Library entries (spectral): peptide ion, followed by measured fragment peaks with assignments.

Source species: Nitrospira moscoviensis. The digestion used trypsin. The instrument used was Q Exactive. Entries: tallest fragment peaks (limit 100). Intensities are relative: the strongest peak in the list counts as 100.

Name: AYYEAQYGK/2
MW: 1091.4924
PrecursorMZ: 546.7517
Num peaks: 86
84.045 3 Imm-E-H2O
84.081 9 Imm-K-NH3
86.097 10
99.888 1
101.071 5 Imm-Q
101.107 1 Imm-K
102.055 2 Imm-E
104.053 2
110.071 4
112.087 3
119.049 1
120.080 8
121.420 1
129.066 2
129.102 13 y1-H2O
129.111 2
130.086 3 y1-NH3
132.813 1
133.042 1
136.075 100 Imm-Y
141.102 1
143.117 2
147.113 5 y1
150.654 1
153.581 1
158.091 3
169.097 1
169.133 1
171.111 1
173.092 2
175.118 8
186.122 2 y2-H2O
191.117 3
197.128 2
199.107 1
200.102 6 AQ internal
204.133 9 y2
207.112 53 a2
209.045 2
212.102 1
215.113 1
219.112 13
219.148 2
235.106 11 b2
265.116 5 YE-CO internal
267.115 6
272.135 1
272.170 2
276.166 3
288.135 1
290.146 2
291.165 3
293.112 10 YE internal
299.138 5 YY-CO internal
301.030 1
311.134 2 EAQ-H2O internal
327.132 3 YY internal
329.145 4 EAQ internal
347.399 1
351.174 1
358.130 1
364.147 4 YEA internal
367.196 17 y3
381.174 2
399.701 10
477.241 2 y4-H2O
478.226 4 y4-NH3
482.721 2
492.202 3
495.255 3 y4
503.242 5
508.236 4
529.255 1
531.785 1
562.253 3
566.291 10 y5
677.319 2 y6-H2O
695.334 8 y6
701.334 3
707.819 1
798.383 2
816.425 2
848.411 2
858.393 11 y7
880.386 1
891.398 1
Probability correct: 99%